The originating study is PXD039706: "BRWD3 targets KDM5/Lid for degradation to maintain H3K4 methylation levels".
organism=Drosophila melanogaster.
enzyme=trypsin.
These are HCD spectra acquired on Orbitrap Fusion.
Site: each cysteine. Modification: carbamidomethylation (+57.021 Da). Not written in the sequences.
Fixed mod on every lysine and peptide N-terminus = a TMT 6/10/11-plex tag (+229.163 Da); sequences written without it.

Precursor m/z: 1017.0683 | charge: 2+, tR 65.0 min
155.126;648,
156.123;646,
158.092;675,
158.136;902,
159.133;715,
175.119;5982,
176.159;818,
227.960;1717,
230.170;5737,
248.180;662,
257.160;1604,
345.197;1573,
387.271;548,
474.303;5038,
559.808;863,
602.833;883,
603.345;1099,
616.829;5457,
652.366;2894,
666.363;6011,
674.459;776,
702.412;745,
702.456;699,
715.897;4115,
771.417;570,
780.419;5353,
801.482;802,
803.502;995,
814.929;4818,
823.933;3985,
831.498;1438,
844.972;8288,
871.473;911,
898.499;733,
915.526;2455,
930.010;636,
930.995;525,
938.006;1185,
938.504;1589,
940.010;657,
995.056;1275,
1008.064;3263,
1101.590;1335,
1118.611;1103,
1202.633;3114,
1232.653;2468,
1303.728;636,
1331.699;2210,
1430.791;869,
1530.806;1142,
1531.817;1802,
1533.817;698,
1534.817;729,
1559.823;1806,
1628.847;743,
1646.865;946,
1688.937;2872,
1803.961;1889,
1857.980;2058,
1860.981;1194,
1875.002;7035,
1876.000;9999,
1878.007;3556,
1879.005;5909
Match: DKETGENVVESIVR (99%)
Molecular formula: C81[13C]8H151N21[15N]2O30
Bonds covered: 11 of 13
From protein: Staphylococcal nuclease domain-containing protein 1 (Tudor-SN, Q9W0S7)
Location: 118-131
Taxon: Drosophila melanogaster
Precursor neutral mass: 2032.122 Da
What each peak is: 158.092 y1-NH3; 175.119 y1; 230.170 intact tag; 257.160 y2-NH3; 345.197 b1; 387.271 y3; 474.303 y4; 603.345 y5; 616.829 b7²⁺; 666.363 b8²⁺; 674.459 a2; 702.412 y6; 702.456 b2; 715.897 b9²⁺; 771.417 b10-H2O²⁺; 780.419 b10²⁺; 801.482 y7; 803.502 a3; 814.929 b11-H2O²⁺; 823.933 b11²⁺; 831.498 b3; 844.972 y13²⁺; 871.473 b12-H2O²⁺; 898.499 y8-NH3; 915.526 y8; 930.010 b13²⁺; 1008.064 p-H2O²⁺; 1101.590 y10; 1118.611 b6; 1202.633 y11; 1232.653 b7; 1430.791 b9; 1559.823 b10; 1628.847 b11-H2O; 1646.865 b11; 1688.937 y13